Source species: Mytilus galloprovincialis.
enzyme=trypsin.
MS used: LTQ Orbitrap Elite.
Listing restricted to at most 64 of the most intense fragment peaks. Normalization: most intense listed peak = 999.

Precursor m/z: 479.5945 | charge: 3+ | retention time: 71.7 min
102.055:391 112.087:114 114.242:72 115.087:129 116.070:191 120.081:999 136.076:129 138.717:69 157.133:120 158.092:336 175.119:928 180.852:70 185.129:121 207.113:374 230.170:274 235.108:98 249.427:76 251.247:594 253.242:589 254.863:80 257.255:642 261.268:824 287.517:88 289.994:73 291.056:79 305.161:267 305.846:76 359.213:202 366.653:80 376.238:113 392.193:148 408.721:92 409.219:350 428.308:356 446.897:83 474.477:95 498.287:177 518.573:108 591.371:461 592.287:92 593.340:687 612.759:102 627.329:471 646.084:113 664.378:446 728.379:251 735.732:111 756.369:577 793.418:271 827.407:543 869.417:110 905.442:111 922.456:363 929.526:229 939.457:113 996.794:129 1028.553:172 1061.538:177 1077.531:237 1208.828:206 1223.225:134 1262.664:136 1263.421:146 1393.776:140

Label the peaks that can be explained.
102.055 -> immonium E; 112.087 -> immonium R-NH3; 120.081 -> immonium F; 157.133 -> internal AL-CO; 158.092 -> y1-NH3+; 175.119 -> y1+; 185.129 -> internal AL; 207.113 -> internal SF-CO; 230.170 -> intact tag; 235.108 -> internal SF; 305.161 -> y2-NH3+; 359.213 -> b1+; 392.193 -> y3-NH3+; 409.219 -> y3+; 498.287 -> b2-NH3+; 593.340 -> y5+; 627.329 -> b3-NH3+; 664.378 -> y6+; 756.369 -> b4-NH3+; 793.418 -> y7+; 827.407 -> b5-NH3+; 905.442 -> y8-NH3+; 922.456 -> y8+; 1028.553 -> b7+; 1061.538 -> y9-NH3+; 1262.664 -> b9+

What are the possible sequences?
(+229.16)-EREEALASFR, probability 99%

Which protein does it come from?
RNA helicase (MGAL_10B055358, A0A8B6C6W9), residues 646 to 655.

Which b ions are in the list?
b1, b7 and b9.

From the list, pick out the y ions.
y1, y3, y5, y6, y7 and y8.